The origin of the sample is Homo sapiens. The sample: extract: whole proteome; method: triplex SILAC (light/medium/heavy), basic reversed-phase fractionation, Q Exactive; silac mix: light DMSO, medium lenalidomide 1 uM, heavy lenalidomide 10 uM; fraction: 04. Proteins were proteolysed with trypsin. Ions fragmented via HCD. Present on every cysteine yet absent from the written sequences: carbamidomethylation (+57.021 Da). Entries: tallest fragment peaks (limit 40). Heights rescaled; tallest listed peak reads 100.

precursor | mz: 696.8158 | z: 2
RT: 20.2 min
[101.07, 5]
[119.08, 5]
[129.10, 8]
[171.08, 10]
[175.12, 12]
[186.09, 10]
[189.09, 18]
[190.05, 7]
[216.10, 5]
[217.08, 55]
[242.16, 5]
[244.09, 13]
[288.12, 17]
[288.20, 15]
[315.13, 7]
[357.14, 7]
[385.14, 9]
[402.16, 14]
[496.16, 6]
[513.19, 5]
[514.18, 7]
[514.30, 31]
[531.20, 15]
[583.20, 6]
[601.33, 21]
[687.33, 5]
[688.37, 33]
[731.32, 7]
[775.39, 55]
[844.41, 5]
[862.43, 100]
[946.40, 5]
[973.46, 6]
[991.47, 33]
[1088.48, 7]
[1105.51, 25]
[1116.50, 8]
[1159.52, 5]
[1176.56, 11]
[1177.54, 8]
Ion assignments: y1 at 175.12; int AN at 186.09; a2 at 189.09; int NE-CO at 216.10; b2 at 217.08; int NE at 244.09; b3 at 288.12; y2 at 288.20; int ANE at 315.13; b4-NH3 at 385.14; b4 at 402.16; b5-H2O at 513.19; y4 at 514.30; b5 at 531.20; y5 at 601.33; y6 at 688.37; y7 at 775.39; y8-H2O at 844.41; y8 at 862.43; y9-H2O at 973.46; y9 at 991.47; y10-NH3 at 1088.48; y10 at 1105.51; y11-NH3 at 1159.52; y11 at 1176.56
Proposed peptides: {"TDANESSSSPEIR": "confident, 99%"}
Precursor mass error: +0.4 ppm; Share of listed intensity explained: 84%; Protein: Lethal(3)malignant brain tumor-like protein 3 (L3MBTL3, Q96JM7); Taxon: Homo sapiens; Order not fixed by the main ion series: T1-D2, P10-E11